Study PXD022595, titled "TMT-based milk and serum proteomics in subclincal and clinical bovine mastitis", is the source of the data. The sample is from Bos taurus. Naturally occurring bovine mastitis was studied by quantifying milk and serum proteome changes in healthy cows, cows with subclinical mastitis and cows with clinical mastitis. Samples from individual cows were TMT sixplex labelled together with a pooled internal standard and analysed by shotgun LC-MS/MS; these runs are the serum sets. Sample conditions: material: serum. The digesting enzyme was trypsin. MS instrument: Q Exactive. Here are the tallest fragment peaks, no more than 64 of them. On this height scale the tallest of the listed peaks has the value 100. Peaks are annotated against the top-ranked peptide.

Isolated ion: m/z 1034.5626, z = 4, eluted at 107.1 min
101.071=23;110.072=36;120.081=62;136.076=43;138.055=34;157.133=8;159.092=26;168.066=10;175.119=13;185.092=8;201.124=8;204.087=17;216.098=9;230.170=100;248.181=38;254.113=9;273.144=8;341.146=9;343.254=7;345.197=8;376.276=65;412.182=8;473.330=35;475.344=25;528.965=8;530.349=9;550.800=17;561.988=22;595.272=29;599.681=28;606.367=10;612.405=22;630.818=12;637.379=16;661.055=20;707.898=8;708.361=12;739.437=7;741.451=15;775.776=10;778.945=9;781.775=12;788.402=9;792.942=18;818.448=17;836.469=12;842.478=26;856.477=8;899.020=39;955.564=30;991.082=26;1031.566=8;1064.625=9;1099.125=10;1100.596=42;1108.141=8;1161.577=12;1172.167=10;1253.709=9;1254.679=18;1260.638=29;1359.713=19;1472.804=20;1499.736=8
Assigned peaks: y1 +K(tmt) at 376.276; y2 +V at 475.344; y3 +H at 612.405; y4 +E at 741.451; y5 +D at 856.477; y7 +PF at 1100.596; y7 2+ at 550.800; y8 +C(cam) at 1260.638; y8 2+ at 630.818; b1 +(tmt)-D at 345.197; b8 2+ at 707.898; b10 2+ +GL at 792.942; b10 3+ at 528.965; b11 2+ +V at 842.478; b11 3+ at 561.988; b12 2+ +L at 899.020; b12 3+ at 599.681; b13 2+ +I at 955.564; b13 3+ at 637.379; b14 2+ +A at 991.082; b14 3+ at 661.055; b15 2+ +F at 1064.625; b16 2+ +S at 1108.141; b17 2+ +Q at 1172.167; b17 3+ at 781.775; b18 2+ +Y at 1253.709; y10-NH3 at 1499.736; y17-NH3 2+ at 1161.577; b16-H2O 2+ at 1099.125; internal SQ at 216.098; imm. Q at 101.071; imm. H at 110.072; imm. F at 120.081; imm. Y at 136.076; intact tag at 230.170
Candidates:
- (tmt)-DLGEEHFK(tmt)GLVLIAFSQYLQQC(cam)PFDEHVK(tmt) (0.90)
Mods: a TMT 6/10/11-plex tag on the N-terminus, a TMT 6/10/11-plex tag on K8, carbamidomethylation on C22 and a TMT 6/10/11-plex tag on K29
Theoretical neutral mass: 4134.1857 Da
Cleavages seen: 18 of 28
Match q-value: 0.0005
From protein: Albumin (ALB, P02769)
Neutral mass: 4134.221 Da
Order not shown by the fragments: L2-K8, G9-L10, L19-Q21, P23-F24